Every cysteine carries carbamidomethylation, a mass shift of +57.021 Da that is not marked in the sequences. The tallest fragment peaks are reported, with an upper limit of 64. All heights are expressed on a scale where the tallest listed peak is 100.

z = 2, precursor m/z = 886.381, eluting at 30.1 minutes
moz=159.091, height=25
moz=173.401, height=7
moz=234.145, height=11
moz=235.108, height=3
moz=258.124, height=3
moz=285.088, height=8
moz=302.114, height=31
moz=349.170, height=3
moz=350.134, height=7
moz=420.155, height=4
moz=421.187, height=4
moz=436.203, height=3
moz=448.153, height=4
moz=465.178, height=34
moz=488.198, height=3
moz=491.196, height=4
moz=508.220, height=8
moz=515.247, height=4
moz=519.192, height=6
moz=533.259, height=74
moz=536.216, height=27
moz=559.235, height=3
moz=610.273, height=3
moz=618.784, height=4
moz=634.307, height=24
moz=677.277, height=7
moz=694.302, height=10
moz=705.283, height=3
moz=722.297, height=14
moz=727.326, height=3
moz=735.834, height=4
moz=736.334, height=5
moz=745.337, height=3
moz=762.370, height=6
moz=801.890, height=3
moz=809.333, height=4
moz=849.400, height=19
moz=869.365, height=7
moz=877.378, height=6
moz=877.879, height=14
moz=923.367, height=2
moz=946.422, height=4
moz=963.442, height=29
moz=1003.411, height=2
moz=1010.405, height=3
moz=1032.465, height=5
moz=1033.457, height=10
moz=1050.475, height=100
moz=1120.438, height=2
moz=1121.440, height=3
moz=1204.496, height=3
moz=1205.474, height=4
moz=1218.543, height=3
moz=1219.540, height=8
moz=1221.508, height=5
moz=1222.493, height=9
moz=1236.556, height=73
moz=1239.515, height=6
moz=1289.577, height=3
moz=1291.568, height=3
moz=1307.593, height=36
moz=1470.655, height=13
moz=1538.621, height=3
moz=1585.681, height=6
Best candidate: WDYAWSNSQTPSDSK
How sure: almost certain, 99%
PTMs: none; Elemental formula: C78H106N20O28; Matched intensity: 90%; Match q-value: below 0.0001; From protein: Putative ABC transporter-binding protein (FEAC_27220, A0A0D8FQH5); Organism: Ferrimicrobium acidiphilum; Termini: one end was not made by the enzyme; Residues the ladder does not order: S14-K15
Marked peaks:
- 159.091: imm(W)
- 234.145: y2
- 235.108: int. YA
- 258.124: int. AW
- 302.114: b2
- 349.170: y3
- 350.134: int. DYA
- 421.187: int. YAW
- 436.203: y4
- 465.178: b3
- 508.220: a4
- 515.247: y5-H2O
- 533.259: y5
- 536.216: b4
- 610.273: y11-NH3++
- 618.784: y11++
- 634.307: y6
- 694.302: a5
- 722.297: b5
- 727.326: y13-NH3++
- 735.834: y13++
- 736.334: y13++ M+1
- 745.337: y7-NH3
- 762.370: y7
- 809.333: b6
- 849.400: y8
- 877.378: parent-H2O++
- 877.879: parent-NH3++
- 923.367: b7
- 946.422: y9-NH3
- 963.442: y9
- 1010.405: b8
- 1032.465: y10-H2O
- 1033.457: y10-NH3
- 1050.475: y10
- 1121.440: b9-NH3
- 1218.543: y11-H2O
- 1219.540: y11-NH3
- 1221.508: b10-H2O
- 1222.493: b10-NH3
- 1236.556: y11
- 1239.515: b10
- 1289.577: y12-H2O
- 1307.593: y12
- 1470.655: y13
- 1538.621: b13
- 1585.681: y14

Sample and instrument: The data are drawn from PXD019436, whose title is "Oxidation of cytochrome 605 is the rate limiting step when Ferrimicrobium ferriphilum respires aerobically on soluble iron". Sample: Ferrimicrobium acidiphilum DSM 19497. Sample details: run type: fraction series; strain: DSM 19497; material: cells; fraction: basic reverse phase fraction 09. enzyme=trypsin. Fragmentation: HCD; instrument: Orbitrap Fusion.